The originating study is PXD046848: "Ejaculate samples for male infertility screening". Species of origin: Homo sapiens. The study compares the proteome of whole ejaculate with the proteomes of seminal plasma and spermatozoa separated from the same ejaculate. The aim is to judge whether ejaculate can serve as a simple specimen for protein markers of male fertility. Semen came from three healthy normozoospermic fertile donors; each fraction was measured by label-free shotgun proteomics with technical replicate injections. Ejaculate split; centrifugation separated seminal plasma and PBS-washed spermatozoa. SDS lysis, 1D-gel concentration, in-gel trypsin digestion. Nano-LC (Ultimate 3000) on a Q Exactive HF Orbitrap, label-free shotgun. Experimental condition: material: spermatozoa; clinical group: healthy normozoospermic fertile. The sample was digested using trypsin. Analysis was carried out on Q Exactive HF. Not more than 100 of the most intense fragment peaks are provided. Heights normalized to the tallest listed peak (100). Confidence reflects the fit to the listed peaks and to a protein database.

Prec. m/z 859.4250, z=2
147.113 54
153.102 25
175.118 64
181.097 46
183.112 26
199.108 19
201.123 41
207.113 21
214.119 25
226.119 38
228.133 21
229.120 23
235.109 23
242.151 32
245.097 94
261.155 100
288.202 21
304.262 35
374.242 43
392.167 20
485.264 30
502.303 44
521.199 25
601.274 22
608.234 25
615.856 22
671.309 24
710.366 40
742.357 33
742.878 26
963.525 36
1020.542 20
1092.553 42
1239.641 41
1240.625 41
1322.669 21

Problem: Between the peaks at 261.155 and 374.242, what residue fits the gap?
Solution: That is a gap of 113.087, so it matches leucine or isoleucine (L/I) (residue mass 113.084).

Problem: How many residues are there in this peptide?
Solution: A total of 14 residues.

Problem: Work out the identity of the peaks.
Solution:
147.113: y1
261.155: y2
374.242: y3
502.303: y4
963.525: y8
1092.553: y9
1239.641: y10
742.357: y12²⁺
235.109: b2
485.264: y4-NH3
1322.669: y11-CH4SO
710.366: y12-CH4SO²⁺
207.113: a2
608.234: int(PM(ox)FES)

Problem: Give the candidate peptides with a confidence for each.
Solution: YAPM(ox)FESNFIQINK (very likely, 90%)

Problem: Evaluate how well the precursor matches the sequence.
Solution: The error is +10.1 ppm, given a calculated m/z of 859.4163.

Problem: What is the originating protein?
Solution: Golgi-associated RAB2 interactor protein 3 (GARIN3, Q8TC56), residues 43 to 56.

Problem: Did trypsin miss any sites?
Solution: None were missed.

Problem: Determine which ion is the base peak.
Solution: The m/z 261.155 peak is y2, meaning the last 2 residues (NK), charge 1+.